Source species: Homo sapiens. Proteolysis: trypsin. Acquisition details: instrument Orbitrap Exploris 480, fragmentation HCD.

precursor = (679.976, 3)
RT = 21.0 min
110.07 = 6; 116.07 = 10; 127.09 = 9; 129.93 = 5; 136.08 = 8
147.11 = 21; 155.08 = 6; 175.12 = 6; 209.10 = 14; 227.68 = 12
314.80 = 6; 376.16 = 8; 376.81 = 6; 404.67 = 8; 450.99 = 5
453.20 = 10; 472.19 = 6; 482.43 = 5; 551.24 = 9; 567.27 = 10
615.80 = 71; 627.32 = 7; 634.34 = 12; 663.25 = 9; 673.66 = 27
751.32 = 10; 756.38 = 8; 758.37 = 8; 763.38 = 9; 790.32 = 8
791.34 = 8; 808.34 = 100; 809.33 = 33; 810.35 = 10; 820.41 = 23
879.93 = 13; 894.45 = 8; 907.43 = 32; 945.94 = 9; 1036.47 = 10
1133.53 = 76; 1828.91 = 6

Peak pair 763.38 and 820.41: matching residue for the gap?
The observed gap, 57.03, agrees with the residue mass of glycine (G), 57.02.

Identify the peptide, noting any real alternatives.
AHPNMEAGPPESGESTDALK, near certain, 99%

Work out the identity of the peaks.
imm H at 110.07, GP-CO internal at 127.09, y1 at 147.11, GP internal at 155.08, b2 at 209.10, b7^2+ at 376.16, b8^2+ at 404.67, b9^2+ at 453.20, b5 at 551.24, y11^2+ at 567.27, y12^2+ at 615.80, y6 at 634.34, b6-NH3 at 663.25, b7 at 751.32, y7 at 763.38, b8-H2O at 790.32, b8 at 808.34, y8 at 820.41, y9 at 907.43, y10 at 1036.47, y11 at 1133.53

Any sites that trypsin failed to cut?
Missed sites: 0.